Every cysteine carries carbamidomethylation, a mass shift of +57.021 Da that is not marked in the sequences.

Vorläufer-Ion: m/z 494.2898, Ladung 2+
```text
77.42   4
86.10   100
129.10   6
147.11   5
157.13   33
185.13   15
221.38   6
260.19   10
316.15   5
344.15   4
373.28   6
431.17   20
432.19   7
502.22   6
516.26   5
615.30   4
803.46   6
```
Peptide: IASDLDIIK
Reliability: almost certain
Next best: none
Formula: C44H78N10O15
Bonds covered: 4 of 8
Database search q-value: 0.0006
Source protein: Protein RecA (recA, Q04IM6)
Protein positions: 294-302
Observed mass: 986.565 Da
Order not fixed by the main ion series: I1-A2, S3-D6
Annotation:
y1: 147.11
y2: 260.19
y3: 373.28
y7: 803.46
b2: 185.13
b6: 615.30
y1-H2O: 129.10
a2: 157.13
int. SDLD: 431.17
immonium L/I: 86.10

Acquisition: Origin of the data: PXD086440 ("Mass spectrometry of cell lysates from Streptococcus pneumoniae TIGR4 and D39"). Organisms in this study: Streptococcus pneumoniae TIGR4 and Streptococcus pneumoniae D39. The proteins had been digested by trypsin. Mass spectrometer used: Q Exactive HF.